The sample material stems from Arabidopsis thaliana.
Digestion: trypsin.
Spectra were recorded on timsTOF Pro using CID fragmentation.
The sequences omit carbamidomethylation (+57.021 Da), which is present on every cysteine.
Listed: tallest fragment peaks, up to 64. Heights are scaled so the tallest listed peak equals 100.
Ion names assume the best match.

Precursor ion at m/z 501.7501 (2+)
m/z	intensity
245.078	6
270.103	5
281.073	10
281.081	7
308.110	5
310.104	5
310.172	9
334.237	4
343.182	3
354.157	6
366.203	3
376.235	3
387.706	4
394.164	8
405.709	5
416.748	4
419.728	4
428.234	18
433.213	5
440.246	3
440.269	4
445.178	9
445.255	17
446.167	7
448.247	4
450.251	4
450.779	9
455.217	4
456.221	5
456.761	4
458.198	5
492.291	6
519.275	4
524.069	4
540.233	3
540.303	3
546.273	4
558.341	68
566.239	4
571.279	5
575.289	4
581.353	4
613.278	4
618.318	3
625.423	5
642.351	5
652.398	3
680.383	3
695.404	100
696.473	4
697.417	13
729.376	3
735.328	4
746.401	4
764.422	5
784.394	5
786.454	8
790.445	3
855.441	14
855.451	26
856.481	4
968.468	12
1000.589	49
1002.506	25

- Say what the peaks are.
  y4 at 445.255, y5 +L at 558.341, y6 +H at 695.404, y7 +C at 855.441, b2 +FC at 308.110, b3 +H at 445.178, y4-NH3 at 428.234, prec at 1002.506, internal-HLQA at 450.251

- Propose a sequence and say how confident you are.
  FCHLQAAR
Estimated probability: 0.98

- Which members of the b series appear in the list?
  b2 and b3.

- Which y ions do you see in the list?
  y4, y5, y6 and y7.

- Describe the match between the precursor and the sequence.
  By calculation the m/z is 501.7505, which means an error of -0.9 ppm.